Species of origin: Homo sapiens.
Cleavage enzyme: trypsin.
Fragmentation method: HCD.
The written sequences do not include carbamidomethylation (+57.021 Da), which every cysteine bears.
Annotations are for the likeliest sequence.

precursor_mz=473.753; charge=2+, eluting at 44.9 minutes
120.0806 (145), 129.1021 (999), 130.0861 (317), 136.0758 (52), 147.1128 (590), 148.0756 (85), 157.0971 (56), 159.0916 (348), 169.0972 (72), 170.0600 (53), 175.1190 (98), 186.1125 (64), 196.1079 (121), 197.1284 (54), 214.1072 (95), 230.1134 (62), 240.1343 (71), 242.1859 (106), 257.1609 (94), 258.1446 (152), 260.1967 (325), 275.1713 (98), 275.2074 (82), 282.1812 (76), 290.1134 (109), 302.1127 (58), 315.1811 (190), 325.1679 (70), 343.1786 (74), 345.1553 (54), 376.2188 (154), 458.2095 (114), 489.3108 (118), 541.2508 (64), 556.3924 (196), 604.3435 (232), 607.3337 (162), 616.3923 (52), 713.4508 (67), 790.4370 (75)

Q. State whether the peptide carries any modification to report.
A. Yes, the peptide carries carbamylation on the N-terminus.

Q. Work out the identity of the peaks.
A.
147.1128  y1 +K
275.1713  y3 +AG
376.2188  y4 +T
157.0971  b1 +(+43.01)-L
343.1786  b2 +W
130.0861  y1-NH3
257.1609  y3-H2O
258.1446  y3-NH3
325.1679  b2-H2O
129.1021  a1
315.1811  a2
230.1134  internal TAG
302.1127  internal WD
159.0916  imm(W)

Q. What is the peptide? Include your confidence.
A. (+43.01)-LWDLTAGK - 99%

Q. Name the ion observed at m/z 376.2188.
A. The ion observed at m/z 376.2188 is y4. It represents the last 4 residues (TAGK), charge 1+.

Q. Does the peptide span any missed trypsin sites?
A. Missed sites: 0.

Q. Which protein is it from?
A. Katanin p80 WD40 repeat-containing subunit B1 (KATNB1, Q9BVA0), residues 173 to 180.

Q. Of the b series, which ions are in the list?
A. b1 and b2.